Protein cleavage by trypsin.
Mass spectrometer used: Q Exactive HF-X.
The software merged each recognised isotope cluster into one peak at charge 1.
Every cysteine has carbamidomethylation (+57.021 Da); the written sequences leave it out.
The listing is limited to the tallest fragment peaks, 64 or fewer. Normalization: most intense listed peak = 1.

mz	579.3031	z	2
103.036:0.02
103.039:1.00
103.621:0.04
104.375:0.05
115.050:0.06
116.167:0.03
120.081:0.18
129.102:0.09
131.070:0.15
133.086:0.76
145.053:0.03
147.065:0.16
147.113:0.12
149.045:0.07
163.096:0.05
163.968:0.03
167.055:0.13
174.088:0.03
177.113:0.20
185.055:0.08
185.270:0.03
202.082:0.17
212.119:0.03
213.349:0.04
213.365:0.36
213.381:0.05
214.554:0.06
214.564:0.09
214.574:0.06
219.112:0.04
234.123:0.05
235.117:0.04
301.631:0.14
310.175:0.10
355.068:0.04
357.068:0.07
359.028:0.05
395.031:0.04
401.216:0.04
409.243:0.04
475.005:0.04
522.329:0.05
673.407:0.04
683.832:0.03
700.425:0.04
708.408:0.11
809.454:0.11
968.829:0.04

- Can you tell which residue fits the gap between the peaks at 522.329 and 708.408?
  Peak-to-peak difference 186.079; matches tryptophan (W), residue mass 186.079.

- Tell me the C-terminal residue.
  Lysine, K.

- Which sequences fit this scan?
  SNFTWLVYK [0.99]

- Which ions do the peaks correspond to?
  120.081 is imm F | 202.082 is b(2) | 147.113 is y(1) | 708.408 is y(5) | 809.454 is y(6) | 310.175 is y(2) | 129.102 is y(1)-H2O | 185.055 is b(2)-NH3 | 522.329 is y(4) | 409.243 is y(3) | 174.088 is a(2)